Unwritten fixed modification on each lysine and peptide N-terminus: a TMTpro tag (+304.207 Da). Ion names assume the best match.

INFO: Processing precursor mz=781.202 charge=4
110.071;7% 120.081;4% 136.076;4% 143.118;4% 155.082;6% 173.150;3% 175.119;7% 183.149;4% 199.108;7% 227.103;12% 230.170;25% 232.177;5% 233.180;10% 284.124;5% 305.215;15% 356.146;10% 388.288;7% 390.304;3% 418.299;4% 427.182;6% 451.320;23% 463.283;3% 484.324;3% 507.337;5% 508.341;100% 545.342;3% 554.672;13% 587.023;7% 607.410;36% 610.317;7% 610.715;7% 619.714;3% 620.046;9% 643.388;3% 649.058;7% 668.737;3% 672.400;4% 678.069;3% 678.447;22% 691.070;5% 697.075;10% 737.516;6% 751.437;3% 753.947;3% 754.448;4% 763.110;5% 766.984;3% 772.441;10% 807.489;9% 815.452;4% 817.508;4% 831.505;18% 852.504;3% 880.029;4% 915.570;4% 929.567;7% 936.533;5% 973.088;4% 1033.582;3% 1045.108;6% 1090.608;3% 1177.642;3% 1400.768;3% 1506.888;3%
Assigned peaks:
y2	508.341
y3	607.410
y1	451.320
y4	678.447
b6++	831.505
tag ion	305.215
b6+++	554.672
internal-EP	227.103
internal-EEP	356.146
b11+++	697.075
b13+++	772.441
y5	807.489
b8+++	620.046
internal-EP-CO	199.108
b8++	929.567
b7+++	587.023
b9+++	649.058
internal-GP	155.082
b1	737.516
internal-PEEA	427.182
b11++	1045.108
internal-GPE	284.124
y6	936.533
b7++	880.029
b9++	973.088
imm. F	120.081
b14+++	815.452
b5++	766.984
y7	1033.582
b10+++	678.069
y8	1090.608
y9	1177.642
Possible peptides:
1. KFSKEEPVSSGPEEAVGK (99%)
PTMs: only the fixed ones | Source protein: Nucleolar protein 56 (NOP56, O00567) | Position in protein: 561-578 | Organism: Homo sapiens

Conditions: Origin (species): Homo sapiens. LNCaP nuclear lysates treated with RNA ligands; SPROX, TPP or triple helix pulldown; iFASP digestion, TMT 16-plex labelling, offline C18 cleanup; LC-MS/MS on Orbitrap Exploris 480. Sample conditions: strain: LNCaP; material: nuclear lysate. Proteins were subjected to digestion with trypsin. Data were collected with HCD fragmentation on Orbitrap Exploris 480.